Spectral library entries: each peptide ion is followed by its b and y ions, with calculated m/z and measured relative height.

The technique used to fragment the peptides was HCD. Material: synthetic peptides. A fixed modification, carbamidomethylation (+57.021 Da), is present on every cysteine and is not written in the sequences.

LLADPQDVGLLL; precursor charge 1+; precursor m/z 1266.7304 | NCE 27
227.1754;3 "b2+"
245.1860;1 "y2+"
413.2395;9 "b4+"
510.2922;2 "b5+"
514.3599;2 "y5+"
629.3868;1 "y6+"
638.3508;15 "b6+"
753.3777;28 "b7+"
757.4454;1 "y7+"
852.4462;100 "b8+"
854.4982;63 "y8+"
909.4677;55 "b9+"
969.5251;6 "y9+"
1022.5517;82 "b10+"
1040.5623;2 "y10+"
1135.6357;47 "b11+"
1153.6464;1 "y11+"

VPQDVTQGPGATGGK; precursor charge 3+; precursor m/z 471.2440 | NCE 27
147.1128;8 "y1+"
197.1284;7 "b2+"
204.1343;7 "y2+"
294.1610;100 "y7++"
322.6718;14 "y8++"
362.2034;5 "y4+"
433.2405;8 "y5+"
440.2140;36 "b4+"
490.2620;28 "y6+"
539.2824;50 "b5+"
587.3148;30 "y7+"
640.3301;27 "b6+"
644.3362;21 "y8+"
768.3887;10 "b7+"
825.4101;20 "b8+"

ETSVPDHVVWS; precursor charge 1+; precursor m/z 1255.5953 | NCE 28
417.1980;3 "b4+"
627.3250;15 "y5+"
629.2777;2 "b6+"
766.3366;48 "b7+"
839.4046;69 "y7+"
865.4050;86 "b8+"
938.4730;6 "y8+"
964.4734;100 "b9+"
1025.5051;4 "y9+"
1126.5527;3 "y10+"
1150.5527;38 "b10+"

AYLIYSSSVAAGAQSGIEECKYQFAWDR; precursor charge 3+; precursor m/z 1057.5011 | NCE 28
175.1190;50 "y1+"
235.1077;95 "b2+"
290.1459;7 "y2+"
348.1918;100 "b3+"
461.2758;14 "b4+"
476.2252;9 "y3+"
547.2623;8 "y4+"
624.3392;7 "b5+"
694.3307;19 "y5+"
822.3893;10 "y6+"
894.9041;14 "y14++"
985.4526;24 "y7+"
994.4520;15 "y16++"
1022.9627;32 "y17++"
1058.4813;46 "y18++"
1093.9999;42 "y19++"
1143.5341;15 "y20++"
1187.0500;12 "y21++"
1230.5660;18 "y22++"
1273.5782;16 "y9+"
1274.0820;32 "y23++"
1355.6138;41 "y24++"
1402.6208;12 "y10+"
1531.6635;18 "y11+"
1701.7689;11 "y13+"
1788.8010;12 "y14+"

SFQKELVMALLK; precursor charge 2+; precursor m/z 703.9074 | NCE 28
147.1128;38 "y1+"
235.1077;34 "b2+"
260.1969;48 "y2+"
363.1663;32 "b3+"
373.2809;18 "y3+"
444.3181;21 "y4+"
482.2520;7 "b8++"
491.2613;9 "b4+"
517.7706;27 "b9++"
522.8279;15 "y9++"
574.3126;13 "b10++"
575.3585;31 "y5+"
586.8572;44 "y10++"
620.3038;26 "b5+"
630.8547;1 "b11++"
660.3914;18 "y11++"
674.4269;35 "y6+"
733.3879;18 "b6+"
787.5110;47 "y7+"
832.4564;22 "b7+"
916.5536;100 "y8+"
963.4968;11 "b8+"
1034.5339;30 "b9+"
1044.6486;75 "y9+"
1147.6180;34 "b10+"
1172.7072;22 "y10+"
1260.7020;14 "b11+"

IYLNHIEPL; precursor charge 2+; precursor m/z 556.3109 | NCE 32
132.1019;3 "y1+"
229.1547;100 "y2+"
277.1547;15 "b2+"
321.1739;1 "b5++"
358.1973;1 "y3+"
390.2387;1 "b3+"
442.2372;1 "b7++"
490.7636;1 "b8++"
504.2816;1 "b4+"
608.3402;9 "y5+"
641.3406;29 "b5+"
722.3832;3 "y6+"
754.4246;14 "b6+"
835.4672;8 "y7+"
883.4672;22 "b7+"
980.5200;2 "b8+"
998.5306;8 "y8+"

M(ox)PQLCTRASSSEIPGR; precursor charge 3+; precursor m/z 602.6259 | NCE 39
165.1002;14 "y3++"
175.1190;65 "y1+"
232.1404;8 "y2+"
245.0954;15 "b2+"
329.1932;100 "y3+"
373.1540;16 "b3+"
442.2773;63 "y4+"
530.2807;5 "y10++"
571.3198;16 "y5+"
580.8046;30 "y11++"
658.3519;20 "y6+"
660.8199;63 "y12++"
717.3619;99 "y13++"
745.3839;20 "y7+"
781.3912;50 "y14++"
829.9176;57 "y15++"
832.4159;26 "y8+"
903.4531;24 "y9+"

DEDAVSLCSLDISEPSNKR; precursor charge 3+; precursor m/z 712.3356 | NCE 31
175.1190;42 "y1+"
245.0768;71 "b2+"
360.1038;83 "b3+"
409.2118;9 "y7++"
431.1409;60 "b4+"
523.2673;10 "y9++"
601.3416;57 "y5+"
623.3253;12 "y11++"
703.3406;45 "y12++"
730.3842;13 "y6+"
759.8827;14 "y13++"
803.3987;100 "y14++"
817.4163;50 "y7+"
852.9329;35 "y15++"
888.4515;24 "y16++"
930.5003;32 "y8+"
945.9649;27 "y17++"
1045.5272;28 "y9+"
1158.6113;13 "y10+"
1245.6433;18 "y11+"
1405.6740;10 "y12+"

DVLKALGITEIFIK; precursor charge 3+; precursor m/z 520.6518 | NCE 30
147.1128;15 "y1+"
215.1026;28 "b2+"
260.1969;15 "y2+"
260.6783;1 "y4++"
328.1867;5 "b3+"
349.2158;1 "b7++"
375.7234;32 "y6++"
405.7578;1 "b8++"
407.2653;22 "y3+"
432.2655;3 "y7++"
456.2816;10 "b4+"
520.3494;53 "y4+"
520.8030;1 "b10++"
527.3188;8 "b5+"
577.3450;1 "b11++"
616.8843;14 "y11++"
640.4028;8 "b6+"
649.3920;42 "y5+"
673.4263;55 "y12++"
697.4243;75 "b7+"
722.9605;1 "y13++"
750.4396;100 "y6+"
810.5084;20 "b8+"
863.5237;4 "y7+"
911.5560;2 "b9+"
920.5452;12 "y8+"
1033.6292;4 "y9+"
1040.5986;3 "b10+"
1104.6664;9 "y10+"
1153.6827;1 "b11+"

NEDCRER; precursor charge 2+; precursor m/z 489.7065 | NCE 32
175.1190;22 "y1+"
244.0928;7 "b2+"
304.1616;6 "y2+"
310.6503;100 "y4++"
359.1198;2 "b3+"
368.1638;26 "y5++"
432.6851;4 "y6++"
620.2933;1 "y4+"
675.2515;5 "b5+"
735.3203;2 "y5+"
804.2941;7 "b6+"